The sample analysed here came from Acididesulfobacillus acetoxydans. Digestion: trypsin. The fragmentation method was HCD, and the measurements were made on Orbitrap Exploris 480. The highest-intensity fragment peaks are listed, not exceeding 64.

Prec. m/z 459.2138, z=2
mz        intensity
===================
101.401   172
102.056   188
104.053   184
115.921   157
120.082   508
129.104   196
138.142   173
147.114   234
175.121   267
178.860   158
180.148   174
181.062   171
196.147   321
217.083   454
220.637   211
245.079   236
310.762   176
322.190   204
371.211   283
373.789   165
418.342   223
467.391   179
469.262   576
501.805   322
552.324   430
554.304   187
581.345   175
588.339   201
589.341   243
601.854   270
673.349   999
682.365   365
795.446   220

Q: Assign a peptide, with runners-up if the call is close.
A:
#1 DEGFFFR	probable

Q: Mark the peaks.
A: 175.121 y(1) +R | 322.190 y(2) +F | 469.262 y(3) +F | 673.349 y(5) +GF | 245.079 b(2) +DE | 217.083 a(2) | 102.056 Imm-E | 120.082 Imm-F

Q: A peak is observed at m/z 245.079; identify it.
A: m/z 245.079 is identified as b(2), representing the first 2 residues (DE), charge 1+.

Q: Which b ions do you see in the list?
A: b2.

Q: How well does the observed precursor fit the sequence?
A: The error is +5.6 ppm relative to the theoretical m/z of 459.2112.

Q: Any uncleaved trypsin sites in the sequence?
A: No site was missed.